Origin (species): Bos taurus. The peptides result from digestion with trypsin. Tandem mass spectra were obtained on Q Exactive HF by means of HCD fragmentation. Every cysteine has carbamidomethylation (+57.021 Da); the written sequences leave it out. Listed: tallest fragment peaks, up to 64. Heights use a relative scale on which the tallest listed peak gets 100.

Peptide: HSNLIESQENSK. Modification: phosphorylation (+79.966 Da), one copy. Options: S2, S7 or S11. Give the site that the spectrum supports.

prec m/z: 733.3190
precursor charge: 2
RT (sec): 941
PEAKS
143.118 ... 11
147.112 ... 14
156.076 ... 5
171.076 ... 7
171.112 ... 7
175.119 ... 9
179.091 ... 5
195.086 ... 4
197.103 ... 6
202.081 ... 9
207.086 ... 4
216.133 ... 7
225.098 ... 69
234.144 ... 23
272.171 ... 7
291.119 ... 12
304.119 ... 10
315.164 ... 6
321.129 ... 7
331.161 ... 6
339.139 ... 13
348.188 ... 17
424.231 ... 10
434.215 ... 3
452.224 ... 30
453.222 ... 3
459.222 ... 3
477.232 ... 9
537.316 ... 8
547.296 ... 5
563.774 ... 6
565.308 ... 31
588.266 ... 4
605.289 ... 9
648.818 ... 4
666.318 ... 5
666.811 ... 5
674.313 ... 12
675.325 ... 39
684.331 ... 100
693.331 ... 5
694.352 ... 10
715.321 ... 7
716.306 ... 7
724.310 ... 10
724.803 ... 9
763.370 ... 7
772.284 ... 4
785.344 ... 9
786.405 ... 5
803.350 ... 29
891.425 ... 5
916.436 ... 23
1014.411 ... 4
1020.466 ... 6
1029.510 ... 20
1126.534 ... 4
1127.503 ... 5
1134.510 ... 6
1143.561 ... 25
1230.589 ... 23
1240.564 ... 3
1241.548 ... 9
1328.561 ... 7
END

For y2+ at 234.144, y3+ at 348.188 and y4+ at 477.232, S7 gives a match and placement on S11 gives none. Ion(s) b2+ at 225.098, b4+ at 452.224 and b5+ at 565.308: match for S7, no match for S2. Position of the modification: S7. Written out: HSNLIES[+79.9663]QENSK.

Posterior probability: 99%
Fragment assignments: 147.112 = y1+ | 197.103 = a2+ | 202.081 = internal SN | 207.086 = b2-H2O+ | 216.133 = y2-H2O+ | 225.098 = b2+ | 234.144 = y2+ | 315.164 = internal SNL | 321.129 = b3-H2O+ | 331.161 = y3-NH3+ | 339.139 = b3+ | 348.188 = y3+ | 424.231 = a4+ | 434.215 = b4-H2O+ | 452.224 = b4+ | 459.222 = y4-H2O+ | 477.232 = y4+ | 537.316 = a5+ | 547.296 = b5-H2O+ | 565.308 = b5+ | 588.266 = y5-NH3+ | 605.289 = y5+ | 674.313 = y6-H3PO4+ | 684.331 = precursor-H3PO4++ | 694.352 = b6+ | 724.310 = precursor-H2O++ | 724.803 = precursor-NH3++ | 763.370 = b7-H3PO4+ | 772.284 = y6+ | 803.350 = y7-H3PO4+ | 891.425 = b8-H3PO4+ | 916.436 = y8-H3PO4+ | 1014.411 = y8+ | 1020.466 = b9-H3PO4+ | 1029.510 = y9-H3PO4+ | 1127.503 = y9+ | 1134.510 = b10-H3PO4+ | 1143.561 = y10-H3PO4+ | 1230.589 = y11-H3PO4+ | 1241.548 = y10+ | 1328.561 = y11+